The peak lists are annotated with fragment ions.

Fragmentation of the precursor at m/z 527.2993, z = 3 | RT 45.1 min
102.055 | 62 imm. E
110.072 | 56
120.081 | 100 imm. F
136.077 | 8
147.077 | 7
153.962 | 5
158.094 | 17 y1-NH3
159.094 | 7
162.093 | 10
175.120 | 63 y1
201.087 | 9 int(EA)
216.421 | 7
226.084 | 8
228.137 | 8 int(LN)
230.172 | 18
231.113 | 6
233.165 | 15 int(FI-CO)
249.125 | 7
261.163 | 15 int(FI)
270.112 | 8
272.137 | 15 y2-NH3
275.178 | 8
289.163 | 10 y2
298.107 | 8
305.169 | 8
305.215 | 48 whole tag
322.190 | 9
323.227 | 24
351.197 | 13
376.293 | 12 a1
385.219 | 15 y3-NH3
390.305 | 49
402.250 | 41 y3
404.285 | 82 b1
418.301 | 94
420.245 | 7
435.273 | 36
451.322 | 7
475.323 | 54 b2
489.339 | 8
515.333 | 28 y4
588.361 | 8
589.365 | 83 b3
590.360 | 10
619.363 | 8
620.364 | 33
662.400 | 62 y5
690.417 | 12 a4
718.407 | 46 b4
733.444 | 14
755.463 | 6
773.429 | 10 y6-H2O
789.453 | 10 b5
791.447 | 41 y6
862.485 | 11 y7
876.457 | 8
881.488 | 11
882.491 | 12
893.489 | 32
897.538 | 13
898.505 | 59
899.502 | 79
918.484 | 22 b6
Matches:
1. (tmtpro)-VANEAEFILNR: confident, 99%
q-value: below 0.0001 | Protein: Neurobeachin (Nbea, Q9EPN1)

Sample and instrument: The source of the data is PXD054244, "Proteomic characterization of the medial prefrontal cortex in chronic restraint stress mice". Sample origin: Mus musculus. The sample: material: medial prefrontal cortex. Digest: trypsin. MS/MS acquired on Orbitrap Fusion Lumos.